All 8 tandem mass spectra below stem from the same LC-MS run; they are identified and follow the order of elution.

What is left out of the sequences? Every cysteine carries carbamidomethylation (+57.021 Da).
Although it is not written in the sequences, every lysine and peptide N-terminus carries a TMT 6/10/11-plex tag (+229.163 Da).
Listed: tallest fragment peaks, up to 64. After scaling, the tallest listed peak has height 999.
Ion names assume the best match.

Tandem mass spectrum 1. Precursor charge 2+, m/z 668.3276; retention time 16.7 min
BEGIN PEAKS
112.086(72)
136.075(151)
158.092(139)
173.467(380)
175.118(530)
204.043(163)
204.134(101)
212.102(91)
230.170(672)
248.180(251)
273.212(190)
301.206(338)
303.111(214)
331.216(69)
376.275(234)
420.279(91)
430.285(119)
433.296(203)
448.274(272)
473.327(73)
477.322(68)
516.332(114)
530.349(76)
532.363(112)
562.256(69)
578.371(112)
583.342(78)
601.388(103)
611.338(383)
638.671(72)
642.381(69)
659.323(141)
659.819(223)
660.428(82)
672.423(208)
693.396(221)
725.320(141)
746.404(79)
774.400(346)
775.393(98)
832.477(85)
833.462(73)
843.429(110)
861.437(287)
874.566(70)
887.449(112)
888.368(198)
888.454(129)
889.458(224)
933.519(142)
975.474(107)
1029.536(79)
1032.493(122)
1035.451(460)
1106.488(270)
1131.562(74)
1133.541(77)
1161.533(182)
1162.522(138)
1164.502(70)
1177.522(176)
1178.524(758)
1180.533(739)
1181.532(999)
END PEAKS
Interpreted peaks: 175.118 y1 +R | 562.256 y5 | 725.320 y6 +Y | 1035.451 y8 +FY | 301.206 b1 +A | 448.274 b2 +F | 611.338 b3 +Y | 774.400 b4 +Y | 861.437 b5 +S | 975.474 b6 +N | 1032.493 b7 +G | 1161.533 b8 +E | 158.092 y1-NH3 | 843.429 b5-H2O | 273.212 a1 | 420.279 a2 | 583.342 a3 | 746.404 a4 | 1133.541 a8 | 659.323 p-H2O++ | 659.819 p-NH3++ | 112.086 immonium R-NH3 | 136.075 immonium Y | 230.170 tag ion
Candidate: AFYYSNGER (confidence 0.99)

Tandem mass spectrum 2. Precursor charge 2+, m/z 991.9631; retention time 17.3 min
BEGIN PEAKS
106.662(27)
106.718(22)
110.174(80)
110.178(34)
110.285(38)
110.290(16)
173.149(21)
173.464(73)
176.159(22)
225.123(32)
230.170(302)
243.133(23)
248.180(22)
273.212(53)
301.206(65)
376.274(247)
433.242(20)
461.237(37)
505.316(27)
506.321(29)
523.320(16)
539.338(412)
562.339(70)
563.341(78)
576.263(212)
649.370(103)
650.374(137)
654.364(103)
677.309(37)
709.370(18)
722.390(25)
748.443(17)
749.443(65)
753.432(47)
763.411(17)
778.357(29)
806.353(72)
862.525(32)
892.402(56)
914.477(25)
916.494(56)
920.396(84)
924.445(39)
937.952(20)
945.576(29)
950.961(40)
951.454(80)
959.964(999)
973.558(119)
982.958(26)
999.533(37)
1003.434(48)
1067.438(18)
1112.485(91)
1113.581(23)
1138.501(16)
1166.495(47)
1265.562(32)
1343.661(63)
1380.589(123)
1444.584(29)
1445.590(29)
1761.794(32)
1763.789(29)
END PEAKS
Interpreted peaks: 376.274 y1 +K | 539.338 y2 +Y | 654.364 y3 +D | 753.432 y4 +V | 916.494 y5 +Y | 301.206 b1 +A | 461.237 b2 +C | 576.263 b3 +D | 677.309 b4 +T | 806.353 b5 +E | 920.396 b6 +N | 1067.438 b7 +M(+15.99) | 1444.584 b10 +YVD | 999.533 y6-CH4SO | 1113.581 y7-CH4SO | 1343.661 y9-CH4SO | 1003.434 b7-CH4SO | 1166.495 b8-CH4SO | 1265.562 b9-CH4SO | 1380.589 b10-CH4SO | 273.212 a1 | 433.242 a2 | 778.357 a5 | 892.402 a6 | 959.964 p-CH4SO++ | 982.958 p-H2O++ | 230.170 tag ion | 1445.590 b10 isotope
Candidate: ACDTENM(+15.99)YVDYK (confidence 0.99)

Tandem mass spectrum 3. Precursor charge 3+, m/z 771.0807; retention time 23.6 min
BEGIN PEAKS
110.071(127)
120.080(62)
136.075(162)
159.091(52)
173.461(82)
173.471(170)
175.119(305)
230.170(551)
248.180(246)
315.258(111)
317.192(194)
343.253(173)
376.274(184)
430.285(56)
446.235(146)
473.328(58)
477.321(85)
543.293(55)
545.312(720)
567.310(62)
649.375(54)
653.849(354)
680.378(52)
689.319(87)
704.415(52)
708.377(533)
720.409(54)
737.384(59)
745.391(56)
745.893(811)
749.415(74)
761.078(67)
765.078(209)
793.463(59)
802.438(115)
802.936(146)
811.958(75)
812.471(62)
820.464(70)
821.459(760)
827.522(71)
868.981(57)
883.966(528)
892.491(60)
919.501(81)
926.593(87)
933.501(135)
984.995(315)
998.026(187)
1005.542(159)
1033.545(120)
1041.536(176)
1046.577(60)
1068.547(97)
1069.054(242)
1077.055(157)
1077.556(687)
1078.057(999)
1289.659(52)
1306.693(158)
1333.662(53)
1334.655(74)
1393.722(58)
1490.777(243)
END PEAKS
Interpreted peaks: 175.119 y1 +R | 317.192 y3 +AA | 446.235 y4 +E | 689.319 y6 +NE | 1046.577 y7 +K | 1306.693 y9 +PY | 653.849 y9++ | 1393.722 y10 +S | 1490.777 y11 +P | 745.893 y11++ | 802.438 y12++ +L | 883.966 y13++ +Y | 984.995 y15++ +SD | 343.253 b1 +L | 430.285 b2 +S | 545.312 b3 +D | 708.377 b4 +Y | 821.459 b5 +L | 1005.542 b7 +PS | 811.958 b10++ +PYK | 868.981 b11++ +N | 933.501 b12++ +E | 998.026 b13++ +E | 1033.545 b14++ +A | 1069.054 b15++ +A | 1289.659 y9-NH3 | 737.384 y11-NH3++ | 315.258 a1 | 680.378 a4 | 793.463 a5 | 765.078 p-H2O+++ | 136.075 immonium Y | 230.170 tag ion | 802.936 y12++ isotope
Candidate: LSDYLPSPYKNEEAAR (confidence 0.99)

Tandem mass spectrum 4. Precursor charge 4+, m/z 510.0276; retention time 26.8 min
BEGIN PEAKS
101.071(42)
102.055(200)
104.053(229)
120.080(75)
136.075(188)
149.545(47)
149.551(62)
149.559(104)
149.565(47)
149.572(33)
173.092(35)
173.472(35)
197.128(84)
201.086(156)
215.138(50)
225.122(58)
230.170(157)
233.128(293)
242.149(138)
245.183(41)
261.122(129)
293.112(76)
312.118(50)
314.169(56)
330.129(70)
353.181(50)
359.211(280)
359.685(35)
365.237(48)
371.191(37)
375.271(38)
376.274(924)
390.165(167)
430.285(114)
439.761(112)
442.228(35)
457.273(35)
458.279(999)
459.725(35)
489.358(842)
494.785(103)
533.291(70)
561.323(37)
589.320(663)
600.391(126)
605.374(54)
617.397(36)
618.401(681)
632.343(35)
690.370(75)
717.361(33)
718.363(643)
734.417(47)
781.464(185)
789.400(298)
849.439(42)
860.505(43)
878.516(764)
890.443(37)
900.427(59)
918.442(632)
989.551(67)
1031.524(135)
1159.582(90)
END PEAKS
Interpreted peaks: 376.274 y1 +K | 489.358 y2 +L | 245.183 y2++ | 618.401 y3 +E | 781.464 y4 +Y | 878.516 y5 +P | 439.761 y5++ | 359.211 b1 +E | 458.279 b2 +V | 589.320 b3 +M | 718.363 b4 +E | 789.400 b5 +A | 918.442 b6 +E | 1031.524 b7 +I | 1159.582 b8 +Q | 600.391 y3-H2O | 860.505 y5-H2O | 989.551 y6-NH3 | 494.785 y6-H2O++ | 900.427 b6-H2O | 430.285 a2 | 561.323 a3 | 690.370 a4 | 890.443 a6 | 173.092 internal EA-CO | 201.086 internal EA | 233.128 internal PY-CO | 242.149 internal IQ | 261.122 internal PY | 293.112 internal YE | 312.118 internal EAE-H2O | 314.169 internal AEI | 330.129 internal EAE | 353.181 internal EIQ-H2O | 371.191 internal EIQ | 390.165 internal PYE | 442.228 internal AEIQ | 101.071 immonium Q | 102.055 immonium E | 104.053 immonium M | 136.075 immonium Y | 230.170 tag ion
Candidate: EVMEAEIQPYELK (confidence 0.99)

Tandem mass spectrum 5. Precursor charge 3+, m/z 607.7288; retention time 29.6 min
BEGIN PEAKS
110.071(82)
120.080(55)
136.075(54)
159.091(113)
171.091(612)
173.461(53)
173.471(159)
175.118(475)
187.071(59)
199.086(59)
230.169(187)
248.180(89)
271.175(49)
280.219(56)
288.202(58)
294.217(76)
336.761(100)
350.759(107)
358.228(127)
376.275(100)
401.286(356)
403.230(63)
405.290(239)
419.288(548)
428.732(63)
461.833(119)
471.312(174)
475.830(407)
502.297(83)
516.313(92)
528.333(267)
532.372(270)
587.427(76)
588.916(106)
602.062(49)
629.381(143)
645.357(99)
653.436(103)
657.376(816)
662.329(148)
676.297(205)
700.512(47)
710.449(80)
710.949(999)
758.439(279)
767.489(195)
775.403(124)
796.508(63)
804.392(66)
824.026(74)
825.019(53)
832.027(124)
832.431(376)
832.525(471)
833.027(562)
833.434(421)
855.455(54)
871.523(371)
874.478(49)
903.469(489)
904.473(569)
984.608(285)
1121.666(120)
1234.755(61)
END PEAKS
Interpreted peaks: 175.118 y1 +R | 288.202 y2 +I | 401.286 y3 +I | 516.313 y4 +D | 645.357 y5 +E | 758.439 y6 +L | 871.523 y7 +I | 984.608 y8 +L | 1121.666 y9 +H | 1234.755 y10 +L | 587.427 b1 +K | 294.217 b1++ | 700.512 b2 +L | 350.759 b2++ | 419.288 b3++ +H | 475.830 b4++ +L | 532.372 b5++ +I | 588.916 b6++ +L | 653.436 b7++ +E | 710.949 b8++ +D | 767.489 b9++ +I | 824.026 b10++ +I | 271.175 y2-NH3 | 110.071 immonium H | 230.169 tag ion
Candidate: KLHLILEDIIR (confidence 0.99)

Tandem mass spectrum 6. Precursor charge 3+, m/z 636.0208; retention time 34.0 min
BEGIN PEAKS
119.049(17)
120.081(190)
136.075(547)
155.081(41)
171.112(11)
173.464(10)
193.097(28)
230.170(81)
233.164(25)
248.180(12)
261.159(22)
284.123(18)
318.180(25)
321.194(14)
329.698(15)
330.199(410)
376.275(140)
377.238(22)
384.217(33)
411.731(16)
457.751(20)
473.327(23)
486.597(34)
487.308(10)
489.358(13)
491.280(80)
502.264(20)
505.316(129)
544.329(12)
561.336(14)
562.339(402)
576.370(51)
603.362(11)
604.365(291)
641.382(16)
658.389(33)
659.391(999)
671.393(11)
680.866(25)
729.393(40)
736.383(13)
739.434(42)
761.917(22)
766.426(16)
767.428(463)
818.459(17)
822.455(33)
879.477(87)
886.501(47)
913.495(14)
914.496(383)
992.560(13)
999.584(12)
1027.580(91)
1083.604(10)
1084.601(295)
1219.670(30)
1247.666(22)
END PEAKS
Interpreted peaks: 376.275 y1 +K | 505.316 y2 +E | 562.339 y3 +G | 659.391 y4 +P | 330.199 y4++ | 822.455 y5 +Y | 411.731 y5++ | 879.477 y6 +G | 992.560 y7 +L | 377.238 b1 +F | 491.280 b2 +N | 604.365 b3 +L | 767.428 b4 +Y | 914.496 b5 +F | 1027.580 b6 +L | 1084.601 b7 +G | 1247.666 b8 +Y | 487.308 y2-H2O | 544.329 y3-H2O | 641.382 y4-H2O | 321.194 y4-H2O++ | 576.370 a3 | 739.434 a4 | 886.501 a5 | 999.584 a6 | 1219.670 a8 | 155.081 internal PG | 171.112 internal LG | 233.164 internal FL-CO | 261.159 internal FL | 284.123 internal PGE | 318.180 internal FLG | 120.081 immonium F | 136.075 immonium Y | 230.170 tag ion
Candidate: FNLYFLGYPGEK (confidence 0.99)

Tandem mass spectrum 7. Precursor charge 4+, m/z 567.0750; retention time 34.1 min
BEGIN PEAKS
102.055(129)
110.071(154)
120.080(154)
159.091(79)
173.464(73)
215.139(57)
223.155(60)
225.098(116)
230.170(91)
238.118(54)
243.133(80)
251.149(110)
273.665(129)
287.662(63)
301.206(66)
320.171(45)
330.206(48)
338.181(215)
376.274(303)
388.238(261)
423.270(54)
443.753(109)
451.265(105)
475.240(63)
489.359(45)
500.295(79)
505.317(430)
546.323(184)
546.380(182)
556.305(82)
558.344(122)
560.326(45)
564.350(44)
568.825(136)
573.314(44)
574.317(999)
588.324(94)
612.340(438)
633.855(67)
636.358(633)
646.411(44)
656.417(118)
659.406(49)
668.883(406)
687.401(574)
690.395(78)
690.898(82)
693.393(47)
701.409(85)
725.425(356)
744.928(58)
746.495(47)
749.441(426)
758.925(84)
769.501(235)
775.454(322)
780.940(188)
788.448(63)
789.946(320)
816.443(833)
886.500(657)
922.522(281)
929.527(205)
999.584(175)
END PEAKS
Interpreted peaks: 376.274 y1 +K | 505.317 y2 +E | 636.358 y3 +M | 749.441 y4 +L | 886.500 y5 +H | 443.753 y5++ | 999.584 y6 +L | 500.295 y6++ | 568.825 y7++ +H | 612.340 y8++ +S | 668.883 y9++ +L | 725.425 y10++ +L | 789.946 y11++ +E | 301.206 b1 +A | 388.238 b2 +S | 574.317 b3 +W | 687.401 b4 +L | 816.443 b5 +E | 929.527 b6 +L | 633.855 b9++ +LSH | 690.395 b10++ +L | 758.925 b11++ +H | 780.940 y11-H2O++ | 556.305 b3-H2O | 546.323 a3 | 659.406 a4 | 788.448 a5 | 215.139 internal LE-CO | 223.155 internal HL-CO | 225.098 internal SH | 243.133 internal LE | 251.149 internal HL | 320.171 internal LSH-H2O | 338.181 internal LSH | 451.265 internal LLSH | 475.240 internal SHLH | 102.055 immonium E | 110.071 immonium H | 159.091 immonium W | 230.170 tag ion | 690.898 b10++ isotope
Candidate: ASWLELLSHLHLMEK (confidence 0.99)

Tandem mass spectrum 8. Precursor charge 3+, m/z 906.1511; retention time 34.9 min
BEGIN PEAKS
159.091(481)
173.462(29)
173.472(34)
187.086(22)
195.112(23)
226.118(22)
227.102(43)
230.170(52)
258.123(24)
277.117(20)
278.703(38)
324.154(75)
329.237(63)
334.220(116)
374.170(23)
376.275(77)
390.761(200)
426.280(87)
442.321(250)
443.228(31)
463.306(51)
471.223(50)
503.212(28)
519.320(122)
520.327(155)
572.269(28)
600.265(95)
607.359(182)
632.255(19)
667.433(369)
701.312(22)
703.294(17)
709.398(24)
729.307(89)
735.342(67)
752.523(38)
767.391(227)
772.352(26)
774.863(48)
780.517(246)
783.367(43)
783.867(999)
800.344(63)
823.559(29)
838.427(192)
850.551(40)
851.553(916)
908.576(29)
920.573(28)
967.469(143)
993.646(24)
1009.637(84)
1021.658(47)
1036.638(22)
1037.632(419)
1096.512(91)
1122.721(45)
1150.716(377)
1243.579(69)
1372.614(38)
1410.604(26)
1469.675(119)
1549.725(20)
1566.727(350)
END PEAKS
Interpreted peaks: 376.275 y1 +K | 463.306 y2 +S | 520.327 y3 +G | 607.359 y4 +S | 767.391 y5 +C | 838.427 y6 +A | 967.469 y7 +E | 1096.512 y8 +E | 1243.579 y9 +F | 1372.614 y10 +E | 1469.675 y11 +P | 735.342 y11++ | 1566.727 y12 +P | 783.867 y12++ | 329.237 b1 +V | 442.321 b2 +L | 667.433 b4 +PQ | 780.517 b5 +L | 851.553 b6 +A | 1037.632 b7 +W | 1150.716 b8 +L | 774.863 y12-H2O++ | 752.523 a5 | 823.559 a6 | 1009.637 a7 | 1122.721 a8 | 195.112 internal PP | 226.118 internal PQ | 227.102 internal PE | 258.123 internal AW | 277.117 internal EF | 324.154 internal PPE | 374.170 internal PEF | 471.223 internal PPEF | 503.212 internal PEFE | 600.265 internal PPEFE | 632.255 internal PEFEE | 703.294 internal PEFEEA | 709.398 internal PQLAWL | 729.307 internal PPEFEE | 159.091 immonium W | 230.170 tag ion
Candidate: VLPQLAWLPPEFEEACSGSK (confidence 0.99)

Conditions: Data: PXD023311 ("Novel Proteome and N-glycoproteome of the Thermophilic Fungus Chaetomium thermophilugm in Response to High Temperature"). Origin (species): Thermochaetoides thermophila. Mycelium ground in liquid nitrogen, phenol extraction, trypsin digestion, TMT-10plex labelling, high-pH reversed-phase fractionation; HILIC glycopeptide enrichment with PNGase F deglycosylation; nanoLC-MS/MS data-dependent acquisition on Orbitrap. Sample details: strain: CGMCC 3.17990; material: mycelium; medium: CCM medium; time: 3 days growth; temperature: 30, 50 and 55 °C mixed in one TMT set; fraction: 7. Digest: trypsin. Spectra from Q Exactive Plus, fragmentation method HCD.